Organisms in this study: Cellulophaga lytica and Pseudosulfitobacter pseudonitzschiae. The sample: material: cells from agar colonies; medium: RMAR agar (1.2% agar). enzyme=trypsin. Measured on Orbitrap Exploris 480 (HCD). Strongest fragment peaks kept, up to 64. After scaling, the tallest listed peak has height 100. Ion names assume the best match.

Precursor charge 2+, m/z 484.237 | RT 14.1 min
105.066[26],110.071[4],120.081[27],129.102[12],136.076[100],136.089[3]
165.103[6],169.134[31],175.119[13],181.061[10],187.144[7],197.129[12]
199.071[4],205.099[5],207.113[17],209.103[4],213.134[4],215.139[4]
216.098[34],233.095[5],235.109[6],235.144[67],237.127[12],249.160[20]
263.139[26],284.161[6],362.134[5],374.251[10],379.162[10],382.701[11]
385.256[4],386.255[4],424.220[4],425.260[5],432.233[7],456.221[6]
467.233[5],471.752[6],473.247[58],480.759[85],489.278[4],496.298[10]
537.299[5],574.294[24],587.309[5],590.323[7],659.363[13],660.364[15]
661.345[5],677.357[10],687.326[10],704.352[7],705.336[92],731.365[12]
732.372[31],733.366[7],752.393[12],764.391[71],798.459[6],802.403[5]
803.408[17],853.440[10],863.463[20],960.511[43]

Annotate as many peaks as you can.
y1 175.119
y5 473.247
y5++ 237.127
y6 574.294
y7 705.336
b2 263.139
y5-NH3 456.221
y7-H2O 687.326
a2 235.144
imm(Y) 136.076

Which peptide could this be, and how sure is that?
YVMTPGSGR (confidence 99%)
Further peaks fit a co-eluting peptide: SQYIPVSSTDKAR/3 at m/z 484.59, with b2 216.098, y3 374.251, b3 379.162, y4 489.278, y5 590.323, y6 677.357, y7 764.391, y8 863.463, y9 960.511